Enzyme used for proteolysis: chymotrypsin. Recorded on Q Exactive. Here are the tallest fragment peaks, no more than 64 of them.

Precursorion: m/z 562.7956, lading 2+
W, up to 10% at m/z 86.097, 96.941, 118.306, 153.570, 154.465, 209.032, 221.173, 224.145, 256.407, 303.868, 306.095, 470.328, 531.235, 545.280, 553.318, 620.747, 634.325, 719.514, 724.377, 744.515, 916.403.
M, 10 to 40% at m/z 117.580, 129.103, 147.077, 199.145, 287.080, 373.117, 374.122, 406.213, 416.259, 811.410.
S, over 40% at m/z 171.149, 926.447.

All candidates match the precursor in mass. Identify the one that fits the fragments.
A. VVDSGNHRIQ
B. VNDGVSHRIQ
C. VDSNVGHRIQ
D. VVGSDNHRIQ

Final answer: A, VVDSGNHRIQ. Matched b and y ions per candidate: 8 for A, 3 for B, 3 for C and 5 for D.

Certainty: 0.99
Annotated peaks:
ion	m/z
y1	147.077
y3	416.259
y4	553.318
y6	724.377
y7	811.410
y7++	406.213
y8	926.447
b2	199.145
a2	171.149
imm L/I	86.097